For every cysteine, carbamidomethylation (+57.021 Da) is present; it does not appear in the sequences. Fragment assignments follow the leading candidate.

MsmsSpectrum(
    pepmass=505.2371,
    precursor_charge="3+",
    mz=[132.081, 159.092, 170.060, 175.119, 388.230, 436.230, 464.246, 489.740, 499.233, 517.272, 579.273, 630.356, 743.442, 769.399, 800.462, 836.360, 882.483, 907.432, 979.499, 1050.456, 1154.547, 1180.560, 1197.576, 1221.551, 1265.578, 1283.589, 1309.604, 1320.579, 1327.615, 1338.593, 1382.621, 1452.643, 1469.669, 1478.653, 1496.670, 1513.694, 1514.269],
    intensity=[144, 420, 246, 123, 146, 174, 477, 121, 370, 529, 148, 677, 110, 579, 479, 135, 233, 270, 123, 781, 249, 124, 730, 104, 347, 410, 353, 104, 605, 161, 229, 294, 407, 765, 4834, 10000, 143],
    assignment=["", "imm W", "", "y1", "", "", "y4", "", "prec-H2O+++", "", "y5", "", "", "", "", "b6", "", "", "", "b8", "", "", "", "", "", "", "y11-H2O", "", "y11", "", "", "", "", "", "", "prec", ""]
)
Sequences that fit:
  WELLQQVDTSTR with a calcium ion in place of two protons (+37.947 Da); the site is not settled, probability 0.40
Observed mass: 1512.689 Da

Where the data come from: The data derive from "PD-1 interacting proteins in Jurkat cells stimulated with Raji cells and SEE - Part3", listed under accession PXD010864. Taxon: Homo sapiens. Experimental condition: strain: Jurkat T cells with Raji B cells; material: cell lysate; extract: Strep-Tactin affinity purification of PD-1 complexes. Digestion of the proteins employed trypsin. Instrument of acquisition: Orbitrap Fusion Lumos. The peak lists were processed by MaxQuant, which moves fragments of known charge to their 1+ m/z.